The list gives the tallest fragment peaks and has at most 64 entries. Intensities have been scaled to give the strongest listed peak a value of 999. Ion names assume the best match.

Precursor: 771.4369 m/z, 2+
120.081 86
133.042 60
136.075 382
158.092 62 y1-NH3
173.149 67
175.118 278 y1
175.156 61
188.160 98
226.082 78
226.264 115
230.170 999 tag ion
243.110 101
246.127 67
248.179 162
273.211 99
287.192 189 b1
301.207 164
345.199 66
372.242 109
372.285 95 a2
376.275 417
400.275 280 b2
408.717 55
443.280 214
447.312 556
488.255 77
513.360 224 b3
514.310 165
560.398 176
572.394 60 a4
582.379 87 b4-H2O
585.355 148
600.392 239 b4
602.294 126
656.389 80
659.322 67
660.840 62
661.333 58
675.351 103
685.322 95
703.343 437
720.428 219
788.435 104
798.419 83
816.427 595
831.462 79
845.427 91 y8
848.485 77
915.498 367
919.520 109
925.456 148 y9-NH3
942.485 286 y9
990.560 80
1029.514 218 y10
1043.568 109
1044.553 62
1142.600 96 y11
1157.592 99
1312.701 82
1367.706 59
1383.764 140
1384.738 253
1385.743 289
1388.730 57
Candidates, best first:
1) [TMT6plex]-GLLSPPMGQSGLR, very high
Molecular formula: C64[13C]4H117N18[15N]O19S | Calculated mass: 1540.8598 Da | Matched intensity: 31% | Bonds covered: 6 of 12 | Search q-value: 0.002 | Source protein: B-cell CLL/lymphoma 9-like protein (BCL9L, Q86UU0) | Location: 747-759 | Observed mass: 1540.859 Da | Stretches of unproven order: P6-L12

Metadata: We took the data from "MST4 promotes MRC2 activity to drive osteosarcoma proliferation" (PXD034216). Sample origin: Homo sapiens. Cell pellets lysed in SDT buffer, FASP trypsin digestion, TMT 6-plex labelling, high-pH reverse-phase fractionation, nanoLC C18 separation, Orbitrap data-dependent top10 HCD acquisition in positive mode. Experimental condition: strain: SaOS-2; material: osteosarcoma cells; tmt mix: MST4 overexpression and empty vector control, three replicates each. Enzyme used for proteolysis: trypsin. Instrument: Orbitrap Fusion; fragmentation: HCD.